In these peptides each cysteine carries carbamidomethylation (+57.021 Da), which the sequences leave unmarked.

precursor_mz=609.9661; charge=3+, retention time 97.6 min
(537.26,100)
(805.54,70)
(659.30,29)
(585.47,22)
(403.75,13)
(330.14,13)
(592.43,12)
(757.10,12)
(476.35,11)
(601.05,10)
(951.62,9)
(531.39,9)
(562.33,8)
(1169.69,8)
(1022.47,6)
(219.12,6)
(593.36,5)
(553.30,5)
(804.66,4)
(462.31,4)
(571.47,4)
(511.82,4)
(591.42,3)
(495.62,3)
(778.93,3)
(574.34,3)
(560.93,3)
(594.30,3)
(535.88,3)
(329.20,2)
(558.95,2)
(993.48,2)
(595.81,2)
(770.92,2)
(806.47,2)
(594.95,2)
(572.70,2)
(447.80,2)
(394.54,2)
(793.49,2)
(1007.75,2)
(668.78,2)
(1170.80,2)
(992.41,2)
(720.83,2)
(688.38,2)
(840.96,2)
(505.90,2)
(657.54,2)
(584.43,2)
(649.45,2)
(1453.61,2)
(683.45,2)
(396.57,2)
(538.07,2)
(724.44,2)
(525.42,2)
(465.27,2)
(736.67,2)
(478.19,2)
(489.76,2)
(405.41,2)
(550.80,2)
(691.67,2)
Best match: FAPPVHEPFFPSGENR (99%)
Modifications: none; Theoretical neutral mass: 1826.8740 Da; Intensity explained: 67%; Bonds covered: 7 of 15; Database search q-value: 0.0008; Protein match: Phospholipid-transporting ATPase (ATP8B1, A0A8C0RZS9); Species: Canis lupus; Precursor neutral mass: 1826.876 Da
Annotated peaks:
y_5	562.33
y_6	659.30
y_6(2+)	330.14
y_7(2+)	403.75
y_13(2+)	757.10
y_14(2+)	805.54
y_14(3+)	537.26
y_15(2+)	840.96
b_2	219.12
b_6	649.45
b_9	1022.47
b_9(2+)	511.82
b_10	1169.69
b_10(2+)	585.47
y_14-18(3+)	531.39
b_10 13C	1170.80

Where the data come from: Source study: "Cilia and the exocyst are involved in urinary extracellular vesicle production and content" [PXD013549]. Sample origin: Canis lupus familiaris. Sample details: strain: MDCK; material: extracellular vesicles from conditioned medium; medium: MEM with 5% exosome-depleted FBS; extract: ultracentrifugation pellet, tryptic digest. The proteins underwent trypsin digestion. The measurements were made on LTQ Orbitrap Elite. Expect fragment mass errors of up to 0.5 m/z.